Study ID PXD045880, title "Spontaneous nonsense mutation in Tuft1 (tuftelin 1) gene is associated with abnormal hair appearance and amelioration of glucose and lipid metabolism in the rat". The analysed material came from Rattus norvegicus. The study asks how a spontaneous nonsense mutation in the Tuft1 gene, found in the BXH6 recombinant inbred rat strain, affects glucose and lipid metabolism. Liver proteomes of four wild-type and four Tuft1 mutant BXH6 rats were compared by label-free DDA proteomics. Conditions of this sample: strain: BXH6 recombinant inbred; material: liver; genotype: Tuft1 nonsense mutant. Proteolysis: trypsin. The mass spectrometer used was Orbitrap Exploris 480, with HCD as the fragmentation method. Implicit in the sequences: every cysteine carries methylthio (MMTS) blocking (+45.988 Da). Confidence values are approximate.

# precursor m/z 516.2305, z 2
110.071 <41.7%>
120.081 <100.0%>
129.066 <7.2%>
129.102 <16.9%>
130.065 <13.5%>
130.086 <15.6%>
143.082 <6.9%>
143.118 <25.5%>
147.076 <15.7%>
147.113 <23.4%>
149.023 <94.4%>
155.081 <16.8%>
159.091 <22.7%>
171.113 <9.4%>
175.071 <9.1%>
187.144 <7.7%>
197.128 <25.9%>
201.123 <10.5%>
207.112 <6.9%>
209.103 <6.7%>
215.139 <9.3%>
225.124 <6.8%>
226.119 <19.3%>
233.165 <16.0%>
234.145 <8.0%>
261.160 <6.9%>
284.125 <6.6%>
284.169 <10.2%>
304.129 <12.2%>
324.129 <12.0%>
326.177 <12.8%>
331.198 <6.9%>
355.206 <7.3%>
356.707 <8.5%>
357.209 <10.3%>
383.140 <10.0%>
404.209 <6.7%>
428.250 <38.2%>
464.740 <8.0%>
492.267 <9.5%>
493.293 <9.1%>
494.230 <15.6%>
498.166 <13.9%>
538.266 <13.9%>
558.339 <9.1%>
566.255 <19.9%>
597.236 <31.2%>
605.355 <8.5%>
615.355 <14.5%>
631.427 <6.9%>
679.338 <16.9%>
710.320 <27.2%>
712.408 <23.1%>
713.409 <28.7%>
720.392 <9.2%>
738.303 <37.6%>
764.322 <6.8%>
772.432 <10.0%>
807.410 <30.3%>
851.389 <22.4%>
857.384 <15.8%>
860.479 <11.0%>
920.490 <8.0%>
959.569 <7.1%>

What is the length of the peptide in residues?
The peptide is 9 residues long.

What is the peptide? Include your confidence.
SSFLVDCSK
Confidence in the match: near certain, 99%
Could also be: -

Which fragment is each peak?
120.081 (Imm-F), 129.102 (y1-H2O), 130.086 (y1-NH3), 147.076 (a2), 147.113 (y1), 175.071 (b2), 234.145 (y2), 304.129 (b3-H2O), 383.140 (y3), 498.166 (y4), 597.236 (y5), 710.320 (y6), 857.384 (y7)

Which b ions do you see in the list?
b2.

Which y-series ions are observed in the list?
y1, y2, y3, y4, y5, y6 and y7.

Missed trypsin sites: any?
No.

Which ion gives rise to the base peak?
You are looking at Imm-F at m/z 120.081, which corresponds to the immonium ion of phenylalanine.